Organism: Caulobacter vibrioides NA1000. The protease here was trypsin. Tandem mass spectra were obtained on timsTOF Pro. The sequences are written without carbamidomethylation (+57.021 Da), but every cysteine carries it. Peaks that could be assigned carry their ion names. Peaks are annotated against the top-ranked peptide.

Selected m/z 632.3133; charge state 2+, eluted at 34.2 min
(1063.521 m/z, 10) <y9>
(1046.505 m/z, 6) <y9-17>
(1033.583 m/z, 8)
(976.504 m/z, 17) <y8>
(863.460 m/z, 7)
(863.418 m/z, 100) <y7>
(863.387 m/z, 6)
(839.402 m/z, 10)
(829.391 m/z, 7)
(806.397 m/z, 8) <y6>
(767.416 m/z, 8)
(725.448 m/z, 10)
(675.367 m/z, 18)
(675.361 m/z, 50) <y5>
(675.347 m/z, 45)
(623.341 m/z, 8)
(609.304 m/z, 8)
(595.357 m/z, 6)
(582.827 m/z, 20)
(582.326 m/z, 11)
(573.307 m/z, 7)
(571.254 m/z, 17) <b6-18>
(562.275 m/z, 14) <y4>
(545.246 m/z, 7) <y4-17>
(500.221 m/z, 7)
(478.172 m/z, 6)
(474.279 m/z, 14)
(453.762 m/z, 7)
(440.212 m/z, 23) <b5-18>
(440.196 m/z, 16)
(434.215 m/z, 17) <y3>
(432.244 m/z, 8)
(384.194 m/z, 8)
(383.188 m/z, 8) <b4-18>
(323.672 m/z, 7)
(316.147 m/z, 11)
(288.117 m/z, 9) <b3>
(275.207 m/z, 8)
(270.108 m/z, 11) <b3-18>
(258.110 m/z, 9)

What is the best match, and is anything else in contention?
EASIGMLQQMR [0.99]

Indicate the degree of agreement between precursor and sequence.
Using the theoretical m/z of 632.3128, one obtains an error of +0.7 ppm.

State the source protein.
Uncharacterized protein (CCNA_00729, A0A0H3C7N4), residues 309 to 319.